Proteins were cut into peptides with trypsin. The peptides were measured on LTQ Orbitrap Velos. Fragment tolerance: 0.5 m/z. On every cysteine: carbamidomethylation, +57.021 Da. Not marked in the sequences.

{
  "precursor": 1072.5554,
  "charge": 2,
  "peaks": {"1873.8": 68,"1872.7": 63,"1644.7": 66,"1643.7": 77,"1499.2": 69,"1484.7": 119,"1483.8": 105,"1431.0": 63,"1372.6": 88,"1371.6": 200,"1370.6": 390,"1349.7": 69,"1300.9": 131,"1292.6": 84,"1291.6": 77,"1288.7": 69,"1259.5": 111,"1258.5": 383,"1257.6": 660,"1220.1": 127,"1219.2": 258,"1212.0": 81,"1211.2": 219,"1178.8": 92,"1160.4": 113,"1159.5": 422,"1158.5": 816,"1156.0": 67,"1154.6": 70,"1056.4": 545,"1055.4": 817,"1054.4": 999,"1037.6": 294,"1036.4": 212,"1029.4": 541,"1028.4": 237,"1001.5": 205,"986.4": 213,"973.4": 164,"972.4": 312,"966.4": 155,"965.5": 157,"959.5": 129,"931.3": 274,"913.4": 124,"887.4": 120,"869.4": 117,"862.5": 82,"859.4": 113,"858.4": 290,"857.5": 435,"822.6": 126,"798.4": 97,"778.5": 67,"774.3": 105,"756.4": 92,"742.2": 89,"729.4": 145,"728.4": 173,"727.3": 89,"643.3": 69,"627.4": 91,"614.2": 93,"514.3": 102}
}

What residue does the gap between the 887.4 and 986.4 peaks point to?
A difference of 99.0 is observed; it matches valine (V), residue mass 99.1.

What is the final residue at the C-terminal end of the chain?
It is arginine (R).

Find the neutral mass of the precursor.
2143.096 Da, from (m/z − 1.00728) × 2.

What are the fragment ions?
514.3 y4, 627.4 y5 +I, 728.4 y6 +T, 857.5 y7 +E, 972.4 y8 +D, 1158.5 y10 +SV, 1257.6 y11 +V, 1370.6 y12 +I, 1483.8 y13 +L, 1643.7 y14 +C, 822.6 y14++, 1001.5 y18++, 774.3 b8, 887.4 b9 +I, 986.4 b10 +V, 1872.7 b18, 643.3 b7-H2O, 756.4 b8-H2O, 869.4 b9-H2O, 1154.6 b12-H2O, 858.4 y7 iso1, 973.4 y8 iso1, 1159.5 y10 iso1, 1258.5 y11 iso1, 1371.6 y12 iso1, 1484.7 y13 iso1, 1644.7 y14 iso1, 1873.8 b18 iso1

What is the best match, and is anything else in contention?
{"AASEAACLIVSVDETIKNPR": "99%"}

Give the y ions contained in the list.
y4, y5, y6, y7, y8, y10, y11, y12, y13, y14 and y18.

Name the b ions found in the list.
b8, b9, b10 and b18.